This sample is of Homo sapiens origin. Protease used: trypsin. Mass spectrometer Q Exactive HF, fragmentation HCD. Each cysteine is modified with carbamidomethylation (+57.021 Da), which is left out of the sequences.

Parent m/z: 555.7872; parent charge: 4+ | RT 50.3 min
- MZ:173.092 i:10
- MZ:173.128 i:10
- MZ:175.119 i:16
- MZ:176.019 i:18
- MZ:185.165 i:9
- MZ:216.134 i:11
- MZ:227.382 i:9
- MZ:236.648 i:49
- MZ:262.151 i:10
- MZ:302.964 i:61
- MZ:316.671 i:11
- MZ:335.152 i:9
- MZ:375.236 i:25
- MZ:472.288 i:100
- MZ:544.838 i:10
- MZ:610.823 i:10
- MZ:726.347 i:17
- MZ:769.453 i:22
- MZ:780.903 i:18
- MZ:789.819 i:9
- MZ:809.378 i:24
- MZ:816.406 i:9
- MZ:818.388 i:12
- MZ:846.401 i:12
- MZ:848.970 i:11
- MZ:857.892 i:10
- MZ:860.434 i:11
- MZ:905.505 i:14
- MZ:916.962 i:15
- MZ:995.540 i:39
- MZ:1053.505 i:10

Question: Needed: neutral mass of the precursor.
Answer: 2219.120 Da [(m/z − 1.00728) × 4].

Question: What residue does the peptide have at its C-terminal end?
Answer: R, arginine.

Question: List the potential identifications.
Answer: TASKNSAADLEHPEPSLPLSR (0.99)

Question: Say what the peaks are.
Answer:
173.092: b2
175.119: y1
216.134: int. SK
236.648: y4(2+)
262.151: y2
375.236: y3
472.288: y4
726.347: b14(2+)
769.453: y7
780.903: y14(2+)
809.378: b16-18(2+)
818.388: b16(2+)
846.401: b9
916.962: y17(2+)
995.540: y9

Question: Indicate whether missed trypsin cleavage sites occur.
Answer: 1; cleavage was missed after K4.

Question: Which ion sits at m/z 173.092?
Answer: The signal at m/z 173.092 corresponds to b2, namely the first 2 residues (TA), charge 1+.

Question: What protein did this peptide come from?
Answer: Msx2-interacting protein (SPEN, Q96T58), residues 1878 to 1898.